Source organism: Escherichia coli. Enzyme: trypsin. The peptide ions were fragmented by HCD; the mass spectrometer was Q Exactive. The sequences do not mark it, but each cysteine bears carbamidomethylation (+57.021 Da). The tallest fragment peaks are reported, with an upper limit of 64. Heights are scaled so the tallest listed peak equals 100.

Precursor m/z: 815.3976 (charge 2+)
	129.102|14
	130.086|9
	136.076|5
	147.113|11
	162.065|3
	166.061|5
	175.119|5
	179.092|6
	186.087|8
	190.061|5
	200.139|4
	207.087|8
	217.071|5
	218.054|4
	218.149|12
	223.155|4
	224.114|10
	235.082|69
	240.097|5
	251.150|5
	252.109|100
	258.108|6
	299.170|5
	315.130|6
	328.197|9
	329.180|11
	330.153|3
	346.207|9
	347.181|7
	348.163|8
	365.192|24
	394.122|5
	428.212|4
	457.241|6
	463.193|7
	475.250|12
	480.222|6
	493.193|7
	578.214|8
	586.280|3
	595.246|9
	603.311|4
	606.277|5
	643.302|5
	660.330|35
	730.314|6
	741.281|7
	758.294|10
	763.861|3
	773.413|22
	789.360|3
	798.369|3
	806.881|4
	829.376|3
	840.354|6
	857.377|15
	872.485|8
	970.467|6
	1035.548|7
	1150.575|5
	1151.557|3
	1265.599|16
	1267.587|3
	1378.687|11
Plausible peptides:
- NHLDDYVIGQEQAK, high
Modifications: none
Matched intensity: 87%
Bonds covered: 12 of 13
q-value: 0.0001
Source protein: ATP-dependent Clp protease ATP-binding subunit ClpX (clpX, P0A6H3)
Position in protein: 72-85
Neutral mass: 1628.781 Da
Residues whose order the peaks leave open: N1-H2
Assignments:
m/z 252.11: b2
m/z 235.08: b2-NH3
m/z 660.33: y6
m/z 365.19: b3
m/z 773.41: y7
m/z 1265.60: y11
m/z 857.38: b7
m/z 129.10: y1-H2O
m/z 475.25: y4
m/z 218.15: y2
m/z 329.18: y3-NH3
m/z 147.11: y1
m/z 1378.69: y12
m/z 224.11: a2
m/z 346.21: y3
m/z 595.25: b5
m/z 130.09: y1-NH3
m/z 328.20: y3-H2O
m/z 872.49: y8
m/z 578.21: b5-NH3
m/z 348.16: b3-NH3
m/z 186.09: GQ internal
m/z 1035.55: y9
m/z 493.19: DDYV internal
m/z 347.18: b3-H2O
m/z 463.19: b4-NH3
m/z 741.28: b6-NH3
m/z 840.35: b7-NH3
m/z 970.47: b8
m/z 258.11: QE internal
m/z 480.22: b4
m/z 315.13: GQE internal
m/z 457.24: y4-H2O
m/z 1150.58: y10
m/z 136.08: Imm-Y
m/z 643.30: y6-NH3
m/z 394.12: DDY internal
m/z 251.15: HL internal
m/z 299.17: IGQ internal
m/z 240.10: QE-H2O internal
m/z 806.88: precursor-NH3++
m/z 603.31: y5
m/z 223.16: HL-CO internal
m/z 428.21: IGQE internal
m/z 200.14: y2-H2O
m/z 586.28: y5-NH3